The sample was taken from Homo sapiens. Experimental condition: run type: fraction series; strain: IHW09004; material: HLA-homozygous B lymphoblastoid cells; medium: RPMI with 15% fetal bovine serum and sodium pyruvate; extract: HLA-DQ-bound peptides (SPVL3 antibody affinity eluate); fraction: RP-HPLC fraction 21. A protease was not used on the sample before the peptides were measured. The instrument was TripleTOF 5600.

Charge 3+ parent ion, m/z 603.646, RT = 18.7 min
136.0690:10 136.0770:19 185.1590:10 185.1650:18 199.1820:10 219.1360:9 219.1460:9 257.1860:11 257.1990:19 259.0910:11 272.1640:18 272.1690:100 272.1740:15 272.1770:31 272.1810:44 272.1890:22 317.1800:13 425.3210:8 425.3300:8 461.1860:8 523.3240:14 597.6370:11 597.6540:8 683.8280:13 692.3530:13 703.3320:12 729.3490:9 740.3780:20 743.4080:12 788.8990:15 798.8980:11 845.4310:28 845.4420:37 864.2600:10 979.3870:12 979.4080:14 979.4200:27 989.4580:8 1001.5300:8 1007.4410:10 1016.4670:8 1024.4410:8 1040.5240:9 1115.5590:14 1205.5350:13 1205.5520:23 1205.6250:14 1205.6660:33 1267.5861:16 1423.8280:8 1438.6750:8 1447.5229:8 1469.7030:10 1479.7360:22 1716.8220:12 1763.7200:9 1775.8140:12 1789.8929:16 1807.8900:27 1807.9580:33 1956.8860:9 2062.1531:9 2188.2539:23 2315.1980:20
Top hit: VLGKSEEWADNHLPLT
Chance of being right: 0.90
Modifications: none; Calculated mass: 1807.9105 Da; Bond coverage: 7 of 15; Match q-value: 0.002; Source protein: Perilipin-3 (PLIN3, O60664); Residues whose order the peaks leave open: V1-L2, G3-E7, W8-D10, N11-H12
Peak assignments:
m/z 185.1650: a(2)+
m/z 597.6370: precursor-H2O+++
m/z 683.8280: b(12)++
m/z 740.3780: b(13)++
m/z 743.4080: b(7)+
m/z 788.8990: b(14)++
m/z 798.8980: y(14)++
m/z 845.4310: b(15)++
m/z 1115.5590: b(10)+
m/z 1479.7360: b(13)+